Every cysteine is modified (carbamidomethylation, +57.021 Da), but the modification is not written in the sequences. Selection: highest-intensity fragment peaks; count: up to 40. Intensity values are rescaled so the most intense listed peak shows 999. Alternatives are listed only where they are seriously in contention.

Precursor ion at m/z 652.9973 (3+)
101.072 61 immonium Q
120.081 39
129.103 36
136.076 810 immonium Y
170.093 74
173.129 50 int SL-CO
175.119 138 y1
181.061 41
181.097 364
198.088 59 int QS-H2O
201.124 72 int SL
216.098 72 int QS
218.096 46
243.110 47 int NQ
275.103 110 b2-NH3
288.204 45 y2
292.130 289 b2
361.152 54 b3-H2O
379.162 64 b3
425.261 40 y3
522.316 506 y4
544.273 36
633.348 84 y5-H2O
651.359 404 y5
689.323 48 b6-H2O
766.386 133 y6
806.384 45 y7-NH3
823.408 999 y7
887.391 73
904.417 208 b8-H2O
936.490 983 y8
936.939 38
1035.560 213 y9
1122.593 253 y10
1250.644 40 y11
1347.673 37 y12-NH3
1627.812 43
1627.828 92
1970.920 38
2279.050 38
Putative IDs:
1) YQSLTNQSVLGDEPHLR 0.99
Chemical formula: C84H133N25O29 | Species: Trypanosoma brucei | Measured neutral mass: 1955.970 Da | Residues whose order the peaks leave open: Y1-Q2, L4-N6

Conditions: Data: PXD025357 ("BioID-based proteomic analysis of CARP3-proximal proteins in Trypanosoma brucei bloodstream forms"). The analysed material came from Trypanosoma brucei. Experimental condition: material: cells; time: bloodstream form. The sample was digested using trypsin. Measured on Q Exactive. These are deconvoluted peaks, so an ion of higher charge, the precursor included, can appear at its 1+ m/z.